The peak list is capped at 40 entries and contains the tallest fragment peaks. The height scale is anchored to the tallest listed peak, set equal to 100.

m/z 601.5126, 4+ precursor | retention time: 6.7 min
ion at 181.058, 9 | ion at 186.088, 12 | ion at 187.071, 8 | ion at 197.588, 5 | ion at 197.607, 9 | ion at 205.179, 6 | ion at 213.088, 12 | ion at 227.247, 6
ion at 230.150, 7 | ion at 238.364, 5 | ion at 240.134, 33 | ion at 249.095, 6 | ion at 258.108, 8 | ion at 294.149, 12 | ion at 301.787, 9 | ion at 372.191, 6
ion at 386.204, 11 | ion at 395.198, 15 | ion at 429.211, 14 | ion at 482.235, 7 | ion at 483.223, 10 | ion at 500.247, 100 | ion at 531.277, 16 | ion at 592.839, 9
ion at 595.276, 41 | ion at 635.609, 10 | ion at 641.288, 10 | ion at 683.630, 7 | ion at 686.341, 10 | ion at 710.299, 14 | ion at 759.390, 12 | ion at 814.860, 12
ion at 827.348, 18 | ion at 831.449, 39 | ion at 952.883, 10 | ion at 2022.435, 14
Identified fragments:
294.149 → y(2)
395.198 → y(3)
595.276 → y(5)
710.299 → y(6)
483.223 → y(12)+++
258.108 → b(3)
386.204 → b(4)
500.247 → b(5)
827.348 → b(8)
230.150 → y(2)-CH4SO
531.277 → y(5)-CH4SO
759.390 → y(7)-CH4SO
482.235 → b(5)-H2O
187.071 → internal-GE
213.088 → internal-PD
372.191 → internal-EKN
429.211 → internal-GEKN
What it could be:
- AGEKNPDDEDDHEKLDAETM(+15.99)K (prob. 0.90)
Theoretical neutral mass: 2402.0180 Da; Bonds covered: 9 of 20; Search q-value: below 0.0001; Source protein: TAP42 protein (SMACR_00948, A0A8S8ZRS1); Position in protein: 439-459; Residues the ladder does not order: A1-E3, P6-D8, D10-L15, A17-E18, M20-K21

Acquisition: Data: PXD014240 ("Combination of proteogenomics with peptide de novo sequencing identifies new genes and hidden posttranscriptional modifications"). The sample was taken from Sordaria macrospora. Recorded for this sample: strain: R19027 (wild type); genotype: wild type; genome: PRJNA391581; material: mycelium; time: 7 days; medium: BMM liquid medium; method: trypsin digestion, pH 8. The proteins underwent trypsin digestion.